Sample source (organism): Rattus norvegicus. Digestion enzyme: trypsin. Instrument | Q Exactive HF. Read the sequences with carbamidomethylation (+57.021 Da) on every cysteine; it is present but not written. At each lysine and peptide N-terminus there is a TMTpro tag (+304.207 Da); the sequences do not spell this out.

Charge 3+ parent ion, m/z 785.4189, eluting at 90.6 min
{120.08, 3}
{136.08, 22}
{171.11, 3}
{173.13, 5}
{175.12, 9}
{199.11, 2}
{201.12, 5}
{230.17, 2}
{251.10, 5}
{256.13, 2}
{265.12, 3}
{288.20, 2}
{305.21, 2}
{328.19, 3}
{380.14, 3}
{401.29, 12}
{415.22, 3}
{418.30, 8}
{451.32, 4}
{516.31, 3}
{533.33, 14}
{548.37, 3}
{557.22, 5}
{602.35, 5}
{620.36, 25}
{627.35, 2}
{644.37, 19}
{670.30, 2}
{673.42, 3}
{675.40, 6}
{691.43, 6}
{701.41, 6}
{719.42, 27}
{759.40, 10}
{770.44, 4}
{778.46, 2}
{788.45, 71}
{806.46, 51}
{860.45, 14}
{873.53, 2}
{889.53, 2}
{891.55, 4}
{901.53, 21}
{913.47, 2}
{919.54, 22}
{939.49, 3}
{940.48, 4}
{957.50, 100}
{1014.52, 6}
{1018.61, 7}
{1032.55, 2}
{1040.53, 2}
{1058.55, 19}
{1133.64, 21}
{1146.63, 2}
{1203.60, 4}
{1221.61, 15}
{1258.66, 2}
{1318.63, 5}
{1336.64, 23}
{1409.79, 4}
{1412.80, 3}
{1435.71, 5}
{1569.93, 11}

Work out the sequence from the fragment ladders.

The precursor, m/z 785.4189 with charge state 3+, has neutral mass 2353.235 Da.

y ladder as read from the C-terminus, with water plus a proton (19.018) as the base:
y1 175.12: +156.10 = R
y2 288.20: +113.08 = L/I
y3 401.29: +113.09 = L/I
y4 516.31: +115.02 = D
y5 644.37: +128.06 = Q
y6 759.40: +115.03 = D
y7 860.45: +101.05 = T
y8 957.50: +97.05 = P
y9 1058.55: +101.05 = T
y10 1221.61: +163.06 = Y
y11 1336.64: +115.03 = D
y12 1435.71: +99.07 = V
Subtract the last y ion from the whole peptide (MH+): 918.53 = a gap of unknown composition

Reading the b ions from the N-terminus, with a proton (1.007) as the start:
b1 418.30: +417.29 = L/I with the terminal +304.21
b2 533.33: +115.03 = D
b3 620.36: +87.03 = S
b4 719.42: +99.06 = V
b5 806.46: +87.04 = S
b6 919.54: +113.08 = L/I
b7 1018.61: +99.07 = V
b8 1133.64: +115.03 = D

The spectrum is assigned to IDSVSLVDYTPTDQDLLR, calculated mass 2353.234 Da. Telling L from I takes more than these masses.

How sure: almost certain, 99%
Fragment assignments: y1 +R at 175.12 | y2 +L at 288.20 | y3 +L at 401.29 | y4 +D at 516.31 | y5 +Q at 644.37 | y6 +D at 759.40 | y7 +T at 860.45 | y8 +P at 957.50 | y9 +T at 1058.55 | y10 +Y at 1221.61 | y11 +D at 1336.64 | y12 +V at 1435.71 | b1 +I at 418.30 | b2 +D at 533.33 | b3 +S at 620.36 | b4 +V at 719.42 | b5 +S at 806.46 | b6 +L at 919.54 | b7 +V at 1018.61 | b8 +D at 1133.64 | y5-NH3 at 627.35 | y8-H2O at 939.49 | y8-NH3 at 940.48 | y9-H2O at 1040.53 | y10-H2O at 1203.60 | y11-H2O at 1318.63 | b3-H2O at 602.35 | b4-H2O at 701.41 | b5-H2O at 788.45 | b6-H2O at 901.53 | a4 at 691.43 | a5 at 778.46 | a6 at 891.55 | TP-CO internal at 171.11 | SL-CO internal at 173.13 | TP internal at 199.11 | SL internal at 201.12 | YT internal at 265.12 | LVD internal at 328.19 | DYT internal at 380.14 | SLVD internal at 415.22 | PTDQD internal at 557.22 | PTDQDL internal at 670.30 | Y immonium at 136.08 | intact tag at 305.21